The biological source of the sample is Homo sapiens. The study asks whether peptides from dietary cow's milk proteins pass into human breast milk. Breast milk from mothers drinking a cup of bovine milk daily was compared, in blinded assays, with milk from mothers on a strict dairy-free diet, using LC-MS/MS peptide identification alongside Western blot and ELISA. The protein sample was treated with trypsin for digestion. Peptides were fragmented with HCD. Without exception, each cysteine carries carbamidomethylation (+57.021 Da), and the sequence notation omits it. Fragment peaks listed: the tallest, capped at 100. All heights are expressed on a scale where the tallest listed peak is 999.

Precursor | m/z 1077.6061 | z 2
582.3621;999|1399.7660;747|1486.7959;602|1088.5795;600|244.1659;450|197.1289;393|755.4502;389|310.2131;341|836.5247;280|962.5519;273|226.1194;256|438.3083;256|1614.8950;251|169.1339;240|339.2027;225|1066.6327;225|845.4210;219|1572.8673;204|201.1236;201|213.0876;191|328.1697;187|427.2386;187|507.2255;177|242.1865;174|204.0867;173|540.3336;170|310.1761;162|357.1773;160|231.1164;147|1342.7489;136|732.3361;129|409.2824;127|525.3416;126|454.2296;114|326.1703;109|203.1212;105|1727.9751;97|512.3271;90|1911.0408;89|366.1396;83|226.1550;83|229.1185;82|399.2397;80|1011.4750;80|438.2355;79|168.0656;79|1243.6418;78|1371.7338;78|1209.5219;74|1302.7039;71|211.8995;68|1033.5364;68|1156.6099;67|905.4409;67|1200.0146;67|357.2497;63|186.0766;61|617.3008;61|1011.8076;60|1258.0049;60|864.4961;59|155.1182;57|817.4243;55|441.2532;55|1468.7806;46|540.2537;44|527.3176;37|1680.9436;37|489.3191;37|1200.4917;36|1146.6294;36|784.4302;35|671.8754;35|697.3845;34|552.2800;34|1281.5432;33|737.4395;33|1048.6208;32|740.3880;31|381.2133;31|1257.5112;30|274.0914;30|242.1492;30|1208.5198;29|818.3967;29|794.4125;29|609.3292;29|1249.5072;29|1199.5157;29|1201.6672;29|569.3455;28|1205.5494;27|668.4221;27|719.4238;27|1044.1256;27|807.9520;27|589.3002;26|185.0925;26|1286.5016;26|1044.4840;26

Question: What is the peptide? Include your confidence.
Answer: VMPVLKSPTIPFFDPQIPK
Match confidence: almost certain

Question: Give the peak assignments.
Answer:
169.1339,internal PV-CO
185.0925,internal SP
197.1289,internal PV
203.1212,a2
213.0876,internal DP
226.1194,internal PQ
226.1550,y2-H2O
231.1164,b2
242.1492,internal QI
242.1865,internal LK
244.1659,y2
310.2131,internal PVL
328.1697,b3
339.2027,internal PQI
357.2497,y3
427.2386,b4
438.3083,internal PVLK
441.2532,internal MPVL
454.2296,internal DPQI
507.2255,internal PFFD
525.3416,internal PVLKS
582.3621,y5
668.4221,b6
697.3845,y6
732.3361,internal PFFDPQ
737.4395,b7-H2O
755.4502,b7
807.9520,y14++
864.4961,y15++
962.5519,y17++
1048.6208,b10-H2O
1066.6327,b10
1088.5795,y9
1201.6672,y10
1302.7039,y11
1399.7660,y12
1468.7806,y13-H2O
1486.7959,y13
1614.8950,y14
1727.9751,y15
1911.0408,b17

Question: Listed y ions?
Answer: y2, y3, y5, y6, y9, y10, y11, y12, y13, y14, y15 and y17.

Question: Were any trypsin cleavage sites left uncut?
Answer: 1; cleavage was missed after K6.